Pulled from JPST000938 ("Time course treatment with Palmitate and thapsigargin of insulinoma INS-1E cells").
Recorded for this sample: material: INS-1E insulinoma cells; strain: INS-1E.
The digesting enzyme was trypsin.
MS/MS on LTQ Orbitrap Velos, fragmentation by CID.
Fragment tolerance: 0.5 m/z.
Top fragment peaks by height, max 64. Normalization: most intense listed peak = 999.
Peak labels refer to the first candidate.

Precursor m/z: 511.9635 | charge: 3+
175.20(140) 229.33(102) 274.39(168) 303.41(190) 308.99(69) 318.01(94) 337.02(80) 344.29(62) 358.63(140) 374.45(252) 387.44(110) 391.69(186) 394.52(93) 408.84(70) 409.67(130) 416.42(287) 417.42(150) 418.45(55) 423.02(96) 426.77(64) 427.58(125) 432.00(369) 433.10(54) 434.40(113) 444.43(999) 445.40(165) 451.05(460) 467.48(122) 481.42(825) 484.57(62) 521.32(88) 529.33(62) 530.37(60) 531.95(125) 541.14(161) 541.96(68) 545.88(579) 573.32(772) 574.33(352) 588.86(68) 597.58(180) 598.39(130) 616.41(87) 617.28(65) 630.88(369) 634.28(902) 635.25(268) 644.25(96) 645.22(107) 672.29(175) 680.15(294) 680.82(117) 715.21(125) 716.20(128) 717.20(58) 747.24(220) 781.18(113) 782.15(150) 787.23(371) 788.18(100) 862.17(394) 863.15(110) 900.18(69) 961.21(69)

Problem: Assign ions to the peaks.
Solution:
175.20 → y1+
444.43 → y4+
573.32 → y5+
672.29 → y6+
787.23 → y7+
394.52 → y7++
451.05 → y8++
521.32 → b2+
634.28 → b3+
747.24 → b4+
862.17 → b5+
432.00 → b5++
481.42 → b6++
545.88 → b7++
630.88 → b9++
680.82 → b10++
445.40 → y4+ isotope
635.25 → b3+ isotope
788.18 → y7+ isotope
863.15 → b5+ isotope

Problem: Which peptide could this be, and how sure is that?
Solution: (+304.21)-ESIIDVEGIVR
Probability: 0.99

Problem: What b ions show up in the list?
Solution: b2, b3, b4, b5, b6, b7, b9 and b10.

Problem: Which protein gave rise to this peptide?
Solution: Aspartate--tRNA ligase, cytoplasmic (Dars1, P15178, Rattus norvegicus), residues 111 to 121.